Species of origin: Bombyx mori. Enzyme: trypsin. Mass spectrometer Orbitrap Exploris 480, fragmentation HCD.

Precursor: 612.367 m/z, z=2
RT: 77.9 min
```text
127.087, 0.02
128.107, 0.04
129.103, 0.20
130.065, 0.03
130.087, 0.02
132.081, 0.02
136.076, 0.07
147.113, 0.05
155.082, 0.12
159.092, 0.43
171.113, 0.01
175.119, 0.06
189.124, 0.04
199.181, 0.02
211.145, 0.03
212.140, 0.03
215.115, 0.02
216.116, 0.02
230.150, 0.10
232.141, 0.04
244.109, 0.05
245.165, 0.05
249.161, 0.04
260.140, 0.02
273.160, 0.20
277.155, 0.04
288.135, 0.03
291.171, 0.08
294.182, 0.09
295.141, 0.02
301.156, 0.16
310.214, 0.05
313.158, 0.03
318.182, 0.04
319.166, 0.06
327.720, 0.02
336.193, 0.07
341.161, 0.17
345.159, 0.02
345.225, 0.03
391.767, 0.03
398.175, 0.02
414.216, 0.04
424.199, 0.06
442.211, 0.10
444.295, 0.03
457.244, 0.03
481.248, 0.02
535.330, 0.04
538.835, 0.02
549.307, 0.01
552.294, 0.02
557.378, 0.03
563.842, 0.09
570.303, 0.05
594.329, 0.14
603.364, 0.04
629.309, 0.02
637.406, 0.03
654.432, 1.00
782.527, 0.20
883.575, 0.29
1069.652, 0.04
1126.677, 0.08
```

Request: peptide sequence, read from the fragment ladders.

The precursor at m/z 612.367 with charge 2+ has a neutral mass of 1222.719 Da.

y ions, from the C-terminus, starting at water plus a proton (19.018):
y1 175.119: +156.101 = R
y2 232.141: +57.022 = G
y3 345.225: +113.084 = L/I
y4 444.295: +99.070 = V
y5 557.378: +113.083 = L/I
y6 654.432: +97.054 = P
y7 782.527: +128.095 = K
y8 883.575: +101.048 = T
y9 1069.652: +186.077 = W
y10 1126.677: +57.025 = G
Step from the last y ion to MH+: 97.05 = P

The b ladder begins at 1.007 (a proton) and is read from the N-terminus:
b2 155.082: +154.075 = possibly G + P (order not shown)
b3 341.161: +186.079 = W
b4 442.211: +101.050 = T
b5 570.303: +128.092 = K

Spectrum assigned to PGWTKPIVIGR (calc. 1222.719 Da). Caveat: nothing in these steps tells L from I.

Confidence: confident, 99%
Peak annotations: {"175.119": "y1", "232.141": "y2", "345.225": "y3", "444.295": "y4", "557.378": "y5", "654.432": "y6", "327.720": "y6^2", "782.527": "y7", "391.767": "y7^2", "883.575": "y8", "1069.652": "y9", "535.330": "y9^2", "1126.677": "y10", "563.842": "y10^2", "155.082": "b2", "341.161": "b3", "442.211": "b4", "570.303": "b5", "215.115": "y2-NH3", "637.406": "y6-NH3", "424.199": "b4-H2O", "552.294": "b5-H2O", "127.087": "a2", "414.216": "a4", "603.364": "parent-H2O^2", "171.113": "IG internal", "211.145": "PI internal", "212.140": "TK-H2O internal", "216.116": "GW-CO internal", "230.150": "TK internal", "244.109": "GW internal", "260.140": "WT-CO internal", "288.135": "WT internal", "310.214": "PIV internal", "345.159": "GWT internal", "159.092": "imm W"}